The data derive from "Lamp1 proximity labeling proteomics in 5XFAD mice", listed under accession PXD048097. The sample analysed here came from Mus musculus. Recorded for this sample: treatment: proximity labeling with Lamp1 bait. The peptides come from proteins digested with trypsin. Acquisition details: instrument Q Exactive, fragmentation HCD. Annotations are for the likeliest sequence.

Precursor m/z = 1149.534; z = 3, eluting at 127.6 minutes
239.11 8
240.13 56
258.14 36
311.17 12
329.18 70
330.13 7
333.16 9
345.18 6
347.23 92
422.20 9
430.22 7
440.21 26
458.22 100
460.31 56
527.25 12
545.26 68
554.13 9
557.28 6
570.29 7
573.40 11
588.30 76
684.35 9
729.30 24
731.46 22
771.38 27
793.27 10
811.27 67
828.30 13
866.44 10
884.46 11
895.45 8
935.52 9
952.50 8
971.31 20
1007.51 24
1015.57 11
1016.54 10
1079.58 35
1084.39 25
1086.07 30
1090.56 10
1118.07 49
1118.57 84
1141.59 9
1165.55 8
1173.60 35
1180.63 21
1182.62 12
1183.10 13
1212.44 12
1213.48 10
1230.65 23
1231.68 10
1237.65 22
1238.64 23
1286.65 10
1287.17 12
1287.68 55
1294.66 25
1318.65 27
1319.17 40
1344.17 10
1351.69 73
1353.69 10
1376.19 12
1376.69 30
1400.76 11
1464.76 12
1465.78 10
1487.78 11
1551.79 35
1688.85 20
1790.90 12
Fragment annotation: y3 +ISK 347.23 | y4 +L 460.31 | y5 +L 573.40 | y7 +GT 731.46 | y9 +GM[+15.9949] 935.52 | y11 +GS 1079.58 | y12 +T 1180.63 | y13 +G 1237.65 | y14 +G 1294.66 | y15 +G 1351.69 | y16 +L 1464.76 | y17 +S 1551.79 | y18 +H 1688.85 | y19^2 +T 895.45 | y23^2 1118.07 | y25^2 +LQ 1238.64 | y26^2 +C[+57.0215] 1318.65 | y27^2 +D 1376.19 | b2 +KE 258.14 | b3 +A 329.18 | b4 +E 458.22 | b5 +S 545.26 | b7 +C[+47.9847]D 811.27 | b8 +C[+57.0215] 971.31 | b9 +L 1084.39 | b10 +Q 1212.44 | y11-64 1015.57 | y15-64 1287.68 | y16-64 1400.76 | y21-17^2 1007.51 | y24-17^2 1173.60 | y27-64^2 1344.17 | b2-18 240.13 | b3-18 311.17 | b4-18 440.21 | b5-18 527.25 | b7-18 793.27 | int TH 239.11 | int EAE 330.13 | int QGF 333.16 | y23^2 isotope 1118.57 | y27^2 isotope 1376.69
Top hit: KEAESC[+47.9847]DC[+57.0215]LQGFQLTHSLGGGTGSGM[+15.9949]GTLLISK (confidence 0.70); alternatively EKAESC[+47.9847]DC[+57.0215]LQGFQLTHSLGGGTGSGM[+15.9949]GTLLISK (confidence 0.20)
The peaks leave doubt about the order of one residue pair.
Observed mass: 3445.580 Da